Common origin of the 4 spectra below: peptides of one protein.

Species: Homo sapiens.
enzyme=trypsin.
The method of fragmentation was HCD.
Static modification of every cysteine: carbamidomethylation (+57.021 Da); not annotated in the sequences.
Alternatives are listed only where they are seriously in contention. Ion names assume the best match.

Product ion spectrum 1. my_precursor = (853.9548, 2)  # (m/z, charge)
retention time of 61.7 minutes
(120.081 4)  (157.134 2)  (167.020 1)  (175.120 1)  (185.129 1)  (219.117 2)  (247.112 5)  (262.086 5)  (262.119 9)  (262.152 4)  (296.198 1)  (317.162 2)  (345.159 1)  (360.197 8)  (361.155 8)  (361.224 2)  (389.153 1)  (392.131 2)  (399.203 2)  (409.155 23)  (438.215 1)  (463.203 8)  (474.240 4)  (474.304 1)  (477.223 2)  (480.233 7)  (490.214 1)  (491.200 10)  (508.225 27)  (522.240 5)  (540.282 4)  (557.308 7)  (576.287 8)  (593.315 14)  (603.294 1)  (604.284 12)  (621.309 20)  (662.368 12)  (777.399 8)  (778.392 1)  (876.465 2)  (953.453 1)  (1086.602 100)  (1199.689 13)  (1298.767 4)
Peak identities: 175.120 y1 +R, 262.152 y2 +S, 361.224 y3 +V, 474.304 y4 +I, 662.368 y6 +GM, 777.399 y7 +D, 876.465 y8 +V, 1086.602 y10 +PL, 1199.689 y11 +I, 1298.767 y12 +V, 262.119 b2 +FN, 409.155 b3 +M[Oxidation], 508.225 b4 +V, 621.309 b5 +I, 345.159 b3-64, 392.131 b3-17, 490.214 b4-18, 491.200 b4-17, 557.308 b5-64, 603.294 b5-18, 604.284 b5-17, 480.233 a4, 593.315 a5, 219.117 int(M[Oxidation]V-28), 247.112 int(M[Oxidation]V), 262.086 int(NM[Oxidation]), 360.197 int(M[Oxidation]VI), 361.155 int(NM[Oxidation]V), 474.240 int(NM[Oxidation]VI), 120.081 immonium F
Suggested sequence: FNM[Oxidation]VIPLVDGMIVSR, probability 99%

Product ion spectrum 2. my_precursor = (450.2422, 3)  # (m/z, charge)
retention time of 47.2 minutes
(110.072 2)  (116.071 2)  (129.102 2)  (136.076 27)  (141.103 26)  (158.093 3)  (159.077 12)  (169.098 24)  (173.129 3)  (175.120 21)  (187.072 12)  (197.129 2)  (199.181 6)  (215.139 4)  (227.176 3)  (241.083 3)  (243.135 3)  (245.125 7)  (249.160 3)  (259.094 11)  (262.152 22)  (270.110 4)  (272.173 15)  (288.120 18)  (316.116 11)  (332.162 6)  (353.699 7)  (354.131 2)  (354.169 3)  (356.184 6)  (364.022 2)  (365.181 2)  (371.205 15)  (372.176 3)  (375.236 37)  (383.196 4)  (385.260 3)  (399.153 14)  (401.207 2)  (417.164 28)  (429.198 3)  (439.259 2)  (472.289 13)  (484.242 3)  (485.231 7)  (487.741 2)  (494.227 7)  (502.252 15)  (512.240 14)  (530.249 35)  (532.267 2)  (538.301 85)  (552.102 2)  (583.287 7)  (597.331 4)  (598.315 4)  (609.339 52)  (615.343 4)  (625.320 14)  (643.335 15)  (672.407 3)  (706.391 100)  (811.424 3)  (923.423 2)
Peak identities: 175.120 y1 +R, 262.152 y2 +S, 375.236 y3 +L, 538.301 y4 +Y, 609.339 y5 +A, 706.391 y6 +P, 353.699 y6^2, 159.077 b2 +TG, 288.120 b3 +E, 417.164 b4 +E, 530.249 b5 +I, 643.335 b6 +L, 811.424 b8 +PA, 158.093 y1-17, 245.125 y2-17, 270.110 b3-18, 399.153 b4-18, 512.240 b5-18, 625.320 b6-18, 502.252 a5, 141.103 int(PA-28), 169.098 int(PA), 187.072 int(GE), 199.181 int(IL-28), 215.139 int(EI-28), 227.176 int(IL), 241.083 int(EE-18), 243.135 int(EI), 259.094 int(EE), 316.116 int(GEE), 332.162 int(PAY), 354.169 int(EEI-18), 372.176 int(EEI), 429.198 int(GEEI), 136.076 immonium Y
Suggested sequence: TGEEILPAYLSR, probability 99%

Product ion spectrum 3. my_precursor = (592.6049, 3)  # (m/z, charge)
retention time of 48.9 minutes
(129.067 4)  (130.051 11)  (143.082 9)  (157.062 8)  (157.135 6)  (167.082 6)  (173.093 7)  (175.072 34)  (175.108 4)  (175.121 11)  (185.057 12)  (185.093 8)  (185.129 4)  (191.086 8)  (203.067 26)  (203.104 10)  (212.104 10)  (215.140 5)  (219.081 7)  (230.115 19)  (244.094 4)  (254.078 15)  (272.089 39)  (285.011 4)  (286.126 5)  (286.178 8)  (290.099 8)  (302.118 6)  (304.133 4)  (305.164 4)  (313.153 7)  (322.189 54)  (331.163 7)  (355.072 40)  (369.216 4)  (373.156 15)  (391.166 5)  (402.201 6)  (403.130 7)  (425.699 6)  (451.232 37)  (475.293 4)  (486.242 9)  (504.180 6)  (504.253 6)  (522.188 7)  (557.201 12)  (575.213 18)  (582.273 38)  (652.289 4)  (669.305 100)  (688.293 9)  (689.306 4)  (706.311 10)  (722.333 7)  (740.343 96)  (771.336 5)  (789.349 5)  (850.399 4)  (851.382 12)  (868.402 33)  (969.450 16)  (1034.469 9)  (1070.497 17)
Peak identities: 175.121 y1 +R, 322.189 y2 +F, 451.232 y3 +E, 582.273 y4 +M, 669.305 y5 +S, 740.343 y6 +A, 868.402 y7 +Q, 969.450 y8 +T, 1070.497 y9 +T, 203.067 b2 +DS, 290.099 b3 +S, 522.188 b5 +MT, 706.311 b7 +AI, 305.164 y2-17, 722.333 y6-18, 850.399 y7-18, 851.382 y7-17, 425.699 y7-18^2, 185.057 b2-18, 272.089 b3-18, 403.130 b4-18, 504.180 b5-18, 575.213 b6-18, 688.293 b7-18, 789.349 b8-18, 175.072 a2, 157.135 int(AI-28), 173.093 int(TA), 175.108 int(TT-28), 185.093 int(TT-18), 185.129 int(AI), 191.086 int(SM-28), 203.104 int(TT), 212.104 int(TQ-18), 215.140 int(IT), 219.081 int(SM), 230.115 int(TQ), 286.126 int(MTA-18), 286.178 int(TAI), 304.133 int(MTA), 313.153 int(TTQ-18), 331.163 int(TTQ), 391.166 int(SMTA), 402.201 int(TTQA)
Suggested sequence: DSSMTAITTQASMEFR, probability 99%

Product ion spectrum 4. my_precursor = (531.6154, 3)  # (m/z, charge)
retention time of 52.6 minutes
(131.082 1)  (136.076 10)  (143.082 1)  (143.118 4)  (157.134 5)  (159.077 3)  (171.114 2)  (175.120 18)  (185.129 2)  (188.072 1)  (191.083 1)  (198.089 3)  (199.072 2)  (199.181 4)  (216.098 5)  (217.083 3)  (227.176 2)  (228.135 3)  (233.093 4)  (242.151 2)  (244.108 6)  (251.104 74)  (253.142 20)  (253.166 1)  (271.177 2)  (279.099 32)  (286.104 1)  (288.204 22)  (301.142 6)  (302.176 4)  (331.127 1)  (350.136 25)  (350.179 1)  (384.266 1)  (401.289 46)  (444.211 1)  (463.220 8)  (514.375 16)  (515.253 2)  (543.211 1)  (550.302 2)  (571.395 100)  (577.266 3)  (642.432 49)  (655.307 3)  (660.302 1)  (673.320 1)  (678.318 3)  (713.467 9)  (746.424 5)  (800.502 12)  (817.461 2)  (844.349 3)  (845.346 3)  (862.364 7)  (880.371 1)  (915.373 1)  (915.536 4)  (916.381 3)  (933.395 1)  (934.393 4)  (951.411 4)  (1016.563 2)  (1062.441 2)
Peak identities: 175.120 y1 +R, 288.204 y2 +I, 401.289 y3 +L, 514.375 y4 +L, 571.395 y5 +G, 642.432 y6 +A, 713.467 y7 +A, 800.502 y8 +S, 915.536 y9 +D, 279.099 b2 +DY, 350.136 b3 +A, 463.220 b4 +L, 577.266 b5 +N, 678.318 b6 +T, 880.371 b8 +DS, 951.411 b9 +A, 271.177 y2-17, 384.266 y3-17, 660.302 b6-18, 862.364 b8-18, 933.395 b9-18, 1062.441 b11-17, 251.104 a2, 131.082 int(SA-28), 143.082 int(AA), 143.118 int(GL-28), 157.134 int(AL-28), 159.077 int(SA), 171.114 int(GL), 185.129 int(AL), 198.089 int(NT-18), 199.072 int(TD-18), 199.181 int(LL-28), 216.098 int(NT), 217.083 int(TD), 227.176 int(LL), 228.135 int(LN), 242.151 int(AGL), 331.127 int(NTD), 444.211 int(LNTD), 136.076 immonium Y
Suggested sequence: DYALNTDSAAGLLIR, probability 99%

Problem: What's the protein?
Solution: Ral GTPase-activating protein subunit beta (RALGAPB, Q86X10).

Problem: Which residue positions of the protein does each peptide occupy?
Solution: DSSMTAITTQASMEFR (468-483), TGEEILPAYLSR (529-540), DYALNTDSAAGLLIR (747-761), FNMVIPLVDGMIVSR (1413-1427).

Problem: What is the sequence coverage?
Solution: The protein has 1494 residues and they cover 58 of them (4%).